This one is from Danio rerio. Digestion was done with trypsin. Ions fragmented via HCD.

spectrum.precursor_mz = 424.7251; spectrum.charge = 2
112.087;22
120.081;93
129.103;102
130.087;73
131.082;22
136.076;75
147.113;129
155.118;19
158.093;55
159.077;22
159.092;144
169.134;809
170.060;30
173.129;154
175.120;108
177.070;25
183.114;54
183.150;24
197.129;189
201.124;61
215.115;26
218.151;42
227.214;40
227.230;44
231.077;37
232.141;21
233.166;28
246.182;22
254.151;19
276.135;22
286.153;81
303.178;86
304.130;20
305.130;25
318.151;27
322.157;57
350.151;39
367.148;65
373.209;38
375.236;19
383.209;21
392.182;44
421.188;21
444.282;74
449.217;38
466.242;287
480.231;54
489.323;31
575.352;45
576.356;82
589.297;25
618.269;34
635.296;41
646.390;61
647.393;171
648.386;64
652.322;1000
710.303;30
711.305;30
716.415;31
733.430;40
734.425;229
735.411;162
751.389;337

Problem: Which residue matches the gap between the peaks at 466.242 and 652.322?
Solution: Spacing 186.080 -> tryptophan (W), residue mass 186.079.

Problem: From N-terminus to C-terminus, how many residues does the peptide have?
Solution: Residues: 7.

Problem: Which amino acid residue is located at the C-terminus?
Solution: Arginine, written R.

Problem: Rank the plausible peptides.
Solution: PVWYAGR (99%)

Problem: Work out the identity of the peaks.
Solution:
- 112.087: immonium R-NH3
- 136.076: immonium Y
- 158.093: y1-NH3
- 159.092: immonium W
- 169.134: a2
- 175.120: y1
- 197.129: b2
- 215.115: y2-NH3
- 232.141: y2
- 286.153: y3-NH3
- 303.178: y3
- 318.151: y5-NH3^2
- 322.157: internal WY-CO
- 350.151: internal WY
- 383.209: b3
- 421.188: internal WYA
- 449.217: y4-NH3
- 466.242: y4
- 635.296: y5-NH3
- 652.322: y5
- 751.389: y6

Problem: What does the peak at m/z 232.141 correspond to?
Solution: The peak at m/z 232.141 belongs to y2, i.e. the last 2 residues (GR), charge 1+.

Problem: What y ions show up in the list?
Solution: y1, y2, y3, y4, y5 and y6.